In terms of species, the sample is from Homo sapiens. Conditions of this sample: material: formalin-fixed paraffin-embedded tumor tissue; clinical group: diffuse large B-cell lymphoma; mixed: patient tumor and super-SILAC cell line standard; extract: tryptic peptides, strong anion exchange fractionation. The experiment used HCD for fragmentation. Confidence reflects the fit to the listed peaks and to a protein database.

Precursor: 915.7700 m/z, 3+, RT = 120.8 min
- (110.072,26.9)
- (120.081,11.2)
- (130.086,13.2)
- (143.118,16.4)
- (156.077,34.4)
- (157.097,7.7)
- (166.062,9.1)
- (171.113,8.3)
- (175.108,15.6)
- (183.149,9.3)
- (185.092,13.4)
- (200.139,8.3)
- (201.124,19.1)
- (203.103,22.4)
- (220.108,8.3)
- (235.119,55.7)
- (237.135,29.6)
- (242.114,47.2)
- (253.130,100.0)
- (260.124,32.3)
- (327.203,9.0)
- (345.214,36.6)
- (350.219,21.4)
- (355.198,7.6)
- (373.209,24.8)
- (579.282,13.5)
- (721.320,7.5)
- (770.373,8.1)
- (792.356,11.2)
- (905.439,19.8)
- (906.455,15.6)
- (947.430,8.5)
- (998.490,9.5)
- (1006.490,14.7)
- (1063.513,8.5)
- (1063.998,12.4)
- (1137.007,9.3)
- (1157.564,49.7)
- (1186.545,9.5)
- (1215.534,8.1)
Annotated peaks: 156.077 is y1 +H | 253.130 is y2 +P | 1063.998 is y20^2 | 203.103 is b2 +TT | 260.124 is b3 +G | 373.209 is b4 +I | 235.119 is y2-18 | 185.092 is b2-18 | 242.114 is b3-18 | 355.198 is b4-18 | 175.108 is a2 | 345.214 is a4 | 143.118 is internal-GI-28 | 171.113 is internal-GI | 201.124 is internal-TV | 110.072 is Imm-H | 120.081 is Imm-F
Rank 1: TTGIVM[+15.9949]DSGDGFTHTVPIYEGNALPH (0.90)
Theoretical neutral mass: 2744.2752 Da; Precursor mass error: +4.7 ppm; Backbone bonds with an ion: 6 of 25; From protein: Putative beta-actin-like protein 3 (POTEKP, Q9BYX7); Residues: 148-173; Neutral mass: 2744.288 Da